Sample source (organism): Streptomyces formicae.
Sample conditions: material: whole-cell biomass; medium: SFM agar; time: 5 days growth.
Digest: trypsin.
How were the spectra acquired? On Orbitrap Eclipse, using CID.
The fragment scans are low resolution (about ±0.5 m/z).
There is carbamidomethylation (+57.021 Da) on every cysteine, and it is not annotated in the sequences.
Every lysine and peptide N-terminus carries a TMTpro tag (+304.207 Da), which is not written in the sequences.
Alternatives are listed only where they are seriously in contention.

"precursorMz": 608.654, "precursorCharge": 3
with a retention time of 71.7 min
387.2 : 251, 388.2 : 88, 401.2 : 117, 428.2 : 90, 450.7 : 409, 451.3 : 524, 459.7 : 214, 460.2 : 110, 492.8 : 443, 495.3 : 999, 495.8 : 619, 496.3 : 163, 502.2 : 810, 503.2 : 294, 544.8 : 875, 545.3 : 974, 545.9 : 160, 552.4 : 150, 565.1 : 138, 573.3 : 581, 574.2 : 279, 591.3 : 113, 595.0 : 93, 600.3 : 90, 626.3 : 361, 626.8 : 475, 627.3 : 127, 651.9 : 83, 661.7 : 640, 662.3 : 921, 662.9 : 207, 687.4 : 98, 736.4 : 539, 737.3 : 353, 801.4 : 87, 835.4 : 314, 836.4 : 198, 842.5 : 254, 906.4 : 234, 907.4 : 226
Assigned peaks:
387.2 y3
388.2 y3 isotope
459.7 b7++
495.3 b8++
502.2 y4
545.3 b9++
573.3 y5
574.2 y5 isotope
626.8 b10++
662.3 b11++
736.4 y6
801.4 b6-H2O
835.4 y7
836.4 y7 isotope
906.4 y8
Candidate: DAGIASVAVYADPDR
Reliability: 0.99
Mods: only the fixed ones
Calculated monoisotopic mass: 1822.9386 Da
Share of listed intensity explained: 51%
Cleavages seen: 6 of 14
Observed mass: 1822.940 Da
Order taken from the database: D1-V7, P13-R15